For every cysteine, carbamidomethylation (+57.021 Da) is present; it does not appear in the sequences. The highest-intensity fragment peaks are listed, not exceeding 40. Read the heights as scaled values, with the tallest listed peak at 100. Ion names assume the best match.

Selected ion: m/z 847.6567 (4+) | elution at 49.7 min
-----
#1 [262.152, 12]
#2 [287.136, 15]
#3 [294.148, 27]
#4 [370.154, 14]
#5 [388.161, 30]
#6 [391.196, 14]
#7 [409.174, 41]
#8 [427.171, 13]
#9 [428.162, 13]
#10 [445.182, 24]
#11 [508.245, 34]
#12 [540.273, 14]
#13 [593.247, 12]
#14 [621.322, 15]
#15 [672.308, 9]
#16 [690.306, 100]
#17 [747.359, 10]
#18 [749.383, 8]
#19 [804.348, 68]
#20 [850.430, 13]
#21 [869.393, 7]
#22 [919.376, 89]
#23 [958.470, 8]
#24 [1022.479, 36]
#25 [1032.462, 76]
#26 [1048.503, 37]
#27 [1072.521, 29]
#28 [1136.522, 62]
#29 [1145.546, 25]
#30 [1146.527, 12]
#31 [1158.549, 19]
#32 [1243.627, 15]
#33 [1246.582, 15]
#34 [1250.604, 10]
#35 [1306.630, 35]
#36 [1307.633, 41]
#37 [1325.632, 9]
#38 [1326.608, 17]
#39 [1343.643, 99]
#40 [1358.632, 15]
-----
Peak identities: 690.31 y(6) | 1343.64 y(12) | 919.38 y(8) | 1032.46 y(9) | 804.35 y(7) | 1306.63 y(23)-H2O 2+ | 1072.52 y(30) 3+ | 1145.55 y(10) | 1326.61 y(12)-NH3 | 287.14 internal ATGG | 1246.58 y(11) | 391.20 y(3) | 540.27 b(7)-H2O | 593.25 y(5) | 262.15 y(2) | 1325.63 y(12)-H2O | 869.39 b(10)-H2O
Match: TATGGAVEAEAGDKKGYYFQPTIIDNPSDESR
Confidence: 90%
Also possible: -
Modifications: none; Calculated monoisotopic mass: 3386.5903 Da; Mass error: +2.2 ppm; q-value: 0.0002; Protein match: aldehyde dehydrogenase (NAD(+)) (SMACR_07270, A0A8S8ZUA3)

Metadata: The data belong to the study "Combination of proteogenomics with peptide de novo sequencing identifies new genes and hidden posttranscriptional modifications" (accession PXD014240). The sample was prepared from Sordaria macrospora. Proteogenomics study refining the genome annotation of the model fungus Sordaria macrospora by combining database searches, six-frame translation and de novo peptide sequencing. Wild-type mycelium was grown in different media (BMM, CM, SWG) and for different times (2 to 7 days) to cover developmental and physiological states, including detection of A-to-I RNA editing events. Recorded for this sample: strain: R19027 (wild type); genotype: wild type; genome: PRJNA391581; material: mycelium; time: 7 days; medium: BMM liquid medium; method: trypsin digestion, pH 8. The proteins underwent trypsin digestion.